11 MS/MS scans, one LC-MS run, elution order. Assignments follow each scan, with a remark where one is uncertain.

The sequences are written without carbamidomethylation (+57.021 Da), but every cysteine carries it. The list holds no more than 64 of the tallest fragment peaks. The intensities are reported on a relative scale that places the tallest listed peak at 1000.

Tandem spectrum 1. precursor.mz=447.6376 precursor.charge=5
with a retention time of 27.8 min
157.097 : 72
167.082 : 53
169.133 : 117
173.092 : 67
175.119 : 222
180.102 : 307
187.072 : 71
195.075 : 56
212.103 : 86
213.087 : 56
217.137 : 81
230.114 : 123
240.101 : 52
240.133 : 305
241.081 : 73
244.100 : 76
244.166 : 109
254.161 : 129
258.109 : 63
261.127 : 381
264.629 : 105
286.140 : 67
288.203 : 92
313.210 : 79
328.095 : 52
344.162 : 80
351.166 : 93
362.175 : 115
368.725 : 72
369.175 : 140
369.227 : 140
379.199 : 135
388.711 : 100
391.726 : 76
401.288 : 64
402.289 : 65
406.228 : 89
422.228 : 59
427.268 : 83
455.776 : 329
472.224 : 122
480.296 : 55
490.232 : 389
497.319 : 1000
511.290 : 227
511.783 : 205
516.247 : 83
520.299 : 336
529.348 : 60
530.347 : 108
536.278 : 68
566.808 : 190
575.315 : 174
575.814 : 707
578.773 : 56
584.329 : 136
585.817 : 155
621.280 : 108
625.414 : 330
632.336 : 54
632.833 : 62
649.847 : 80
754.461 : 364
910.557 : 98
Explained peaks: -
Candidate peptides: unidentified
Precursor neutral mass: 2233.152 Da
Several fragments fit a peptide of similar m/z: IM[Oxidation]TQMQEGVEKPRPK [z=4] - 244.17 is y2, 261.13 is b2, 362.18 is b3, 490.23 is b4, 497.32 is y4, 625.41 is y5, 754.46 is y6

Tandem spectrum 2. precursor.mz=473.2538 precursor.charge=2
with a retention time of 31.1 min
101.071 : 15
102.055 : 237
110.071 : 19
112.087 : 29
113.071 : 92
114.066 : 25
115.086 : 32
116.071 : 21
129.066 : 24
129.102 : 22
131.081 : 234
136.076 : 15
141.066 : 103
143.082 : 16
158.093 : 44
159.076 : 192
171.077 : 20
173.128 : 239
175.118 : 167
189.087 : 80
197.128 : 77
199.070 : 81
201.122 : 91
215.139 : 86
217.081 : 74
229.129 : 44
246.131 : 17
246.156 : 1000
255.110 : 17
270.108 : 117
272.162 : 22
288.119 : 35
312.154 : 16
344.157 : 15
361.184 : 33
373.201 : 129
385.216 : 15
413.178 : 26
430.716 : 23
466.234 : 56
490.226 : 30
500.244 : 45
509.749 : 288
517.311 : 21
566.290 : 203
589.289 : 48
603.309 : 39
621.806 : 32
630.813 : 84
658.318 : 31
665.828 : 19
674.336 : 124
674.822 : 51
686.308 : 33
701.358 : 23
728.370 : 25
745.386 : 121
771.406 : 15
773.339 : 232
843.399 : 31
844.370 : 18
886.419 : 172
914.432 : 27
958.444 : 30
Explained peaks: 175.12 is y1 +R, 603.31 is y5, 674.34 is y6 +A, 745.39 is y7 +A, 373.20 is y7++, 201.12 is b2 +SL, 272.16 is b3 +A, 158.09 is y1-NH3, 385.22 is y3-H2O, 728.37 is y7-NH3, 173.13 is a2, 102.06 is immonium E, 112.09 is immonium R-NH3
Candidate peptides:
1. SLAAEAVER: 45%
2. none of these: 55%
Precursor neutral mass: 944.493 Da
Probably co-isolated: ASEISADRVEDAR [z=3] - 159.08 is b2, 246.16 is y2, 288.12 is b3, 361.18 is y3, 490.23 is y4, 589.29 is y5

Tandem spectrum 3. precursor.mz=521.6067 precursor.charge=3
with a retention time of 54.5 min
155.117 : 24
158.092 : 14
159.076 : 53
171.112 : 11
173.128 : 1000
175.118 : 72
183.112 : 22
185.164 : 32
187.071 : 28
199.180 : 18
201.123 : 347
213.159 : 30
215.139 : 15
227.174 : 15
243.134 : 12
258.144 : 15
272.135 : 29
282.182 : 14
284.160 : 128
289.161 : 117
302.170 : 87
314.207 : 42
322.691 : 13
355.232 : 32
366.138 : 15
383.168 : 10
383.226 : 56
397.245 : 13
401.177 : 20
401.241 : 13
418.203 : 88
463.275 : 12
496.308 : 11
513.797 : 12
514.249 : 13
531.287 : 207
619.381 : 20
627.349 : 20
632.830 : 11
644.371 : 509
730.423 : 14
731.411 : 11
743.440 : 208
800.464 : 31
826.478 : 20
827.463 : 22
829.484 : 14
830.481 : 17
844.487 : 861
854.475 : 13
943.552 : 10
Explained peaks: 619.38 is y5, 187.07 is b2 +DA, 159.08 is a2
Candidate peptides:
1. DALGTDADGKPVYLK: 55%
2. none of these: 45%
Precursor neutral mass: 1561.798 Da

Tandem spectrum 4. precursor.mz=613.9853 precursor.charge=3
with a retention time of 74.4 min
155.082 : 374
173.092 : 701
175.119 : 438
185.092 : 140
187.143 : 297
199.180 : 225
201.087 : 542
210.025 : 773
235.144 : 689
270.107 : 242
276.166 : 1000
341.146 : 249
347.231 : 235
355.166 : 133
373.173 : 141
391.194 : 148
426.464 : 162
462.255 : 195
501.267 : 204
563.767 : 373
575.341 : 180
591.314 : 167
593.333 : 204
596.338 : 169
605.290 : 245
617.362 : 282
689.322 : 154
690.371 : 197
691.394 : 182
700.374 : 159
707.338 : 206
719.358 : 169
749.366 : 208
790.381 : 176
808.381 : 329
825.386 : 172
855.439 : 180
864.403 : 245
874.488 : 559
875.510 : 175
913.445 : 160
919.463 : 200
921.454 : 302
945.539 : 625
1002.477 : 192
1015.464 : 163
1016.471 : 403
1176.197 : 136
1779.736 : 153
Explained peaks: 347.23 is y3 +SIK, 462.26 is y4 +D, 575.34 is y5 +L, 690.37 is y6 +D, 919.46 is y8 +TQ, 707.34 is b7, 808.38 is b8 +T, 921.45 is b9 +L, 689.32 is b7-H2O, 790.38 is b8-H2O
Candidate peptides:
1. KTGTTSMTLTQDLDSIK: 90%
Precursor mass error: +2.5 ppm; Explained intensity: 16%; Protein match: Flagellar hook-associated protein 2 (fliD3, Q1LBH5); Precursor neutral mass: 1838.934 Da

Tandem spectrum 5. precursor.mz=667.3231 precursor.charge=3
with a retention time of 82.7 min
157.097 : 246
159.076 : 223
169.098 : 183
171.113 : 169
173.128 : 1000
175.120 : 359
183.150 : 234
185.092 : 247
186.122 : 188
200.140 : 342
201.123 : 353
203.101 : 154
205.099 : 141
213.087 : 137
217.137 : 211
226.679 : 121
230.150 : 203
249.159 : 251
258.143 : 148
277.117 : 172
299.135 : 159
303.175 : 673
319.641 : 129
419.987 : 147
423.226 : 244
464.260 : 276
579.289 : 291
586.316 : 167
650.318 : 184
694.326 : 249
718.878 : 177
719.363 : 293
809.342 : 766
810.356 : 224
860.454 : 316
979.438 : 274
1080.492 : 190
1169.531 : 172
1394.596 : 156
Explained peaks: -
Candidate peptides: unassigned
Precursor neutral mass: 1998.947 Da

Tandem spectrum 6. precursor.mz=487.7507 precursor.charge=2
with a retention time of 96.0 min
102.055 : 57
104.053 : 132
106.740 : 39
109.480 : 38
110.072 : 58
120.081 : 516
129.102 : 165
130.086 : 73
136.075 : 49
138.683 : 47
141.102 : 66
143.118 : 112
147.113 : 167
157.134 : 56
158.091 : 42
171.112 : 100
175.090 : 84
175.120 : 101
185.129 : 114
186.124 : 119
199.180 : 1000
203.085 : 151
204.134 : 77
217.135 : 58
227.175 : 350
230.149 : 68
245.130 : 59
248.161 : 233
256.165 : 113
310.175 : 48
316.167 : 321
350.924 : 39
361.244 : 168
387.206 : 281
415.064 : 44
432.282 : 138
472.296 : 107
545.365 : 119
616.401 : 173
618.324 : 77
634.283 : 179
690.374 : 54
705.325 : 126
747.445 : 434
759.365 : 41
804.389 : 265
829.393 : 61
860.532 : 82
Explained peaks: -
Candidate peptides: unidentified
Precursor neutral mass: 973.487 Da
Several fragments fit a peptide of similar m/z: ILMALALTK [z=2] - 147.11 is y1, 227.18 is b2, 248.16 is y2, 361.24 is y3, 432.28 is y4, 545.37 is y5, 616.40 is y6, 747.45 is y7, 860.53 is y8

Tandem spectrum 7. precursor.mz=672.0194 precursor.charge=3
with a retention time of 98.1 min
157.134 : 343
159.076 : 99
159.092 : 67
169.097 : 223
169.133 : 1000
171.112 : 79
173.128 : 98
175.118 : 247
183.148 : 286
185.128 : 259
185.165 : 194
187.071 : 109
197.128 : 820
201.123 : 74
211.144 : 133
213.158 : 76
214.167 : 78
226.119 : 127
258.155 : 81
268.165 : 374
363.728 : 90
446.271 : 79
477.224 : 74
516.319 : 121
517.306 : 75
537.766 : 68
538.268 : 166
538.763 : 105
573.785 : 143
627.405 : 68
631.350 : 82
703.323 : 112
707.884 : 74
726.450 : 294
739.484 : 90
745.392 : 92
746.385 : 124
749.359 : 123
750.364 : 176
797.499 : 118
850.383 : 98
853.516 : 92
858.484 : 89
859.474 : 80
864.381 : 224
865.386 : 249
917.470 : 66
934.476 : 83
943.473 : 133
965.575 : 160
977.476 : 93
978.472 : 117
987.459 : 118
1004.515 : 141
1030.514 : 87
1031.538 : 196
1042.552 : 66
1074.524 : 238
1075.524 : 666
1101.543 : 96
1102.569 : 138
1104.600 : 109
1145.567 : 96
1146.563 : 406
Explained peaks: -
Candidate peptides: unknown
Precursor neutral mass: 2013.036 Da

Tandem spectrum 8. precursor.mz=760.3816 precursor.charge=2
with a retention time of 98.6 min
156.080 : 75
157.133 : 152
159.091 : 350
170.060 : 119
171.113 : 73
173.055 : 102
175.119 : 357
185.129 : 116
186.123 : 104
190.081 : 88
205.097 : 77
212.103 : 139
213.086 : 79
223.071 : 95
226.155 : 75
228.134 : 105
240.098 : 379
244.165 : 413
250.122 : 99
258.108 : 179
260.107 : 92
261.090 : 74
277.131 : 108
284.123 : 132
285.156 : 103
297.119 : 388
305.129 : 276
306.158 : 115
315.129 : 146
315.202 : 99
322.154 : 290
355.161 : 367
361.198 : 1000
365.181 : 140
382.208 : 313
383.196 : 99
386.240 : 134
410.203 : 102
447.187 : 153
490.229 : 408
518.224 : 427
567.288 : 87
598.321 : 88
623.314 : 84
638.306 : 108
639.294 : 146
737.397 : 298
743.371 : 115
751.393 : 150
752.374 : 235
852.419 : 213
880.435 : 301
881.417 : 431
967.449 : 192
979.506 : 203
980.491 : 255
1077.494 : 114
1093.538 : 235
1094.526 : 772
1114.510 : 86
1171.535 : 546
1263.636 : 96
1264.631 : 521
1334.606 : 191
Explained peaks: -
Candidate peptides: none found
Precursor neutral mass: 1518.749 Da
Several fragments fit a peptide of similar m/z: WYGFDDGLYTGAR [z=2] - 175.12 is y1, 567.29 is y5, 737.40 is y7, 852.42 is y8, 967.45 is y9, 1114.51 is y10, 1171.54 is y11, 1334.61 is y12

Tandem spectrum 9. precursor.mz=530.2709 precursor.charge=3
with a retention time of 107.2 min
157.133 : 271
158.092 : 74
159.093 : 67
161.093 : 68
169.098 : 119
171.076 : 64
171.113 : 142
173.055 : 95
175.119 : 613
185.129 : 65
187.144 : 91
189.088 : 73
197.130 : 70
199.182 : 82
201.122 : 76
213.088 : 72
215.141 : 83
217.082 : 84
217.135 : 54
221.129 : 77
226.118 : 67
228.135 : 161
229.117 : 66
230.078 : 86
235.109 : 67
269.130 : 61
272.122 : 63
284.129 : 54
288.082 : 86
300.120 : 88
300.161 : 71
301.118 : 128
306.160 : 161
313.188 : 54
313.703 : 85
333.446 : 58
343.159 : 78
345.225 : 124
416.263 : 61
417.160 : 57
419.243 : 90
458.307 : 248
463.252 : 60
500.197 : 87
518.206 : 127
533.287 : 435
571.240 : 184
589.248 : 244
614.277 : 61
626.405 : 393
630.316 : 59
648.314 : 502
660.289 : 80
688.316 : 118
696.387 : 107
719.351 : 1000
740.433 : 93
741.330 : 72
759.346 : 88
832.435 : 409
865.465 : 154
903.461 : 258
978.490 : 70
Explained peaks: 175.12 is y1 +R, 345.23 is y3 +GL, 458.31 is y4 +L, 626.41 is y6 +PA, 313.70 is y6++, 740.43 is y7 +N, 173.06 is b2 +GD, 288.08 is b3 +D, 158.09 is y1-NH3
Candidate peptides:
1. GDDFETALNPALGLR: 90%
Precursor mass error: +1.0 ppm; Explained intensity: 20%; Protein match: Phosphoenolpyruvate-protein phosphotransferase (ptsI, Q1LRU4); Precursor neutral mass: 1587.791 Da
Probably co-isolated: TSEEAAVALADNLMR [z=3] - 189.09 is b2, 306.16 is y2, 419.24 is y3, 518.21 is b5, 533.29 is y4, 589.25 is b6, 648.31 is y5, 688.32 is b7, 719.35 is y6, 832.44 is y7

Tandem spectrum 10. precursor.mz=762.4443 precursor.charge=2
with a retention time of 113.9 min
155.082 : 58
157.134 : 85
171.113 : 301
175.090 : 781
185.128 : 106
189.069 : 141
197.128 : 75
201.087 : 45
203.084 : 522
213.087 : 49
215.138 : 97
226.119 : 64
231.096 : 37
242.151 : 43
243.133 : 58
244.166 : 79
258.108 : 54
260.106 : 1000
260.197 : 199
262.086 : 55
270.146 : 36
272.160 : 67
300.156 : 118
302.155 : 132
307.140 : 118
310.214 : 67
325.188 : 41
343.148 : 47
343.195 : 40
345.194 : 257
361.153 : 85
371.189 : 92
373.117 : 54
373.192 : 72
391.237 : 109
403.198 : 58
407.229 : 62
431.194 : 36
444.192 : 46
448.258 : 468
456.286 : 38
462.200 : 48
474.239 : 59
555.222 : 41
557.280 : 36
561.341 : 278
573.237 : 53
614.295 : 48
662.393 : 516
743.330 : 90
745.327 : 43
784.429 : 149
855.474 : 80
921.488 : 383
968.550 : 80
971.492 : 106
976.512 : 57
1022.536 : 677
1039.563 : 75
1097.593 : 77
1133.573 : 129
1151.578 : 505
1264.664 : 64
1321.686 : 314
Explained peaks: 784.43 is y7, 855.47 is y8 +A, 968.55 is y9 +I, 1097.59 is y10 +E, 215.14 is b2 +LT, 197.13 is b2-H2O, 310.21 is b3-H2O
Candidate peptides:
1. LTLVEIAPGVDLQR: 60%
2. none of these: 40%
Precursor neutral mass: 1522.874 Da

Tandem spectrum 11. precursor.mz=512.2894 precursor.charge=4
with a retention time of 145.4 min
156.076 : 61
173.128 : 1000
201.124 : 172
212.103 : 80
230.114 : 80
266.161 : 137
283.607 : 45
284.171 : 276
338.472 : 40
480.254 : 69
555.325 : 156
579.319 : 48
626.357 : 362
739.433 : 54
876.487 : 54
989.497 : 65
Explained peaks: 284.17 is y2 +HK, 555.33 is y5 +SAI, 626.36 is y6 +A, 739.43 is y7 +I, 201.12 is b2 +TV, 266.16 is y2-H2O, 173.13 is a2, 212.10 is internal-QT-H2O, 230.11 is internal-QT
Candidate peptides:
1. TVQTVLAHLENTIASAIHK: 90%
Precursor mass error: +0.8 ppm; Explained intensity: 86%; Protein match: Histone-like DNA-binding protein (bph2, Q5NUZ1); Precursor neutral mass: 2045.128 Da

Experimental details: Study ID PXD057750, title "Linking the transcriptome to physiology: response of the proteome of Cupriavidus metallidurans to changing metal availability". Taxon: Cupriavidus metallidurans CH34. The sample: medium: Tris-buffered mineral salt medium with sodium gluconate. The enzyme used for digestion was trypsin. Spectra were recorded on Orbitrap Exploris 480 using HCD fragmentation.